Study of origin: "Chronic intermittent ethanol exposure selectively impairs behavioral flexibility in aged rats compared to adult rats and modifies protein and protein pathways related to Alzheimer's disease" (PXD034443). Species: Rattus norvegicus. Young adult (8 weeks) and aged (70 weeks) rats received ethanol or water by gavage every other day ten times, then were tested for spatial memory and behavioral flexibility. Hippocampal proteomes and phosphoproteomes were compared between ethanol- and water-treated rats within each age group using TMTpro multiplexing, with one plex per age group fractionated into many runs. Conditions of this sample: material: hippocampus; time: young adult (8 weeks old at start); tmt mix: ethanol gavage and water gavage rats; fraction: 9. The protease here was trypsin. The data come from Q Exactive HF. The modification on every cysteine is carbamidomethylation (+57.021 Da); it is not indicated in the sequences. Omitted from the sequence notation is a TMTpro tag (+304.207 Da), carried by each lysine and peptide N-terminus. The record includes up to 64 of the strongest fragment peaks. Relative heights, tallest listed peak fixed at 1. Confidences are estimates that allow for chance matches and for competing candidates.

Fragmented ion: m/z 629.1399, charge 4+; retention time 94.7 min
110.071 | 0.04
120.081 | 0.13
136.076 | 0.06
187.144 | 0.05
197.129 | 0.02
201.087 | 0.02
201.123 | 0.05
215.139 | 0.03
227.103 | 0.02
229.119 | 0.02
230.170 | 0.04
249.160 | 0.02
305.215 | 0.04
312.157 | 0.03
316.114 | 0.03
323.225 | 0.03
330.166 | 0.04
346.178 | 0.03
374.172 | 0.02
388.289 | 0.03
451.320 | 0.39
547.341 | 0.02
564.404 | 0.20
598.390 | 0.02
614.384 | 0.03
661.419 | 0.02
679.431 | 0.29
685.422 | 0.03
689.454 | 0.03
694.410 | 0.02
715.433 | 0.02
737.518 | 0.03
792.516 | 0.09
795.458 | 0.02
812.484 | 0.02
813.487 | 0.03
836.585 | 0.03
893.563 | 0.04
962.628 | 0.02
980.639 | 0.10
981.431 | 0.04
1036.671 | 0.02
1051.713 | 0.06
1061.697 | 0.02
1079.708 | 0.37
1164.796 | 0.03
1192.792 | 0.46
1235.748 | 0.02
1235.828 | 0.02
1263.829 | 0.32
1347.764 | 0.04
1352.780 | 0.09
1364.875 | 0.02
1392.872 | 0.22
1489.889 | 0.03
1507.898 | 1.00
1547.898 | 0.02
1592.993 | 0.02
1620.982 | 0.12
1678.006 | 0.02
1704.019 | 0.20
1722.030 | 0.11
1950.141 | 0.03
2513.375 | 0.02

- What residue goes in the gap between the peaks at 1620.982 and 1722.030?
  Between the peaks lies a gap of 101.048, matching threonine (T), for which the residue mass is 101.048.

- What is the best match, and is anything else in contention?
  KVGSVLAEDLTLDLK, probability 99%

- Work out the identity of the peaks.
  int. LT-CO	187.144
int. LT-H2O	197.129
int. AE	201.087
int. DL-CO	201.123
int. LT	215.139
int. DL	229.119
tag ion	305.215
int. DLT-H2O	312.157
int. AED	316.114
int. DLT	330.166
y1	451.320
y2	564.404
y3-H2O	661.419
y3	679.431
b1	737.518
y4	792.516
b2	836.585
y5	893.563
b4-H2O	962.628
b4	980.639
a5	1051.713
b5-H2O	1061.697
b5	1079.708
a6	1164.796
b6	1192.792
a7	1235.828
b7	1263.829
a8	1364.875
b8	1392.872
b9-H2O	1489.889
b9	1507.898
a10	1592.993
b10	1620.982
b11-H2O	1704.019
b11	1722.030
b13	1950.141

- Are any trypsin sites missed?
  1 missed, following K1.

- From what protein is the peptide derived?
  Adenomatous polyposis coli protein (Apc, P70478), residues 2066 to 2080.

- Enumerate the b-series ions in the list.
  b1, b2, b4, b5, b6, b7, b8, b9, b10, b11 and b13.

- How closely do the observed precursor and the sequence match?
  Expected m/z 629.1397; deviation +0.3 ppm.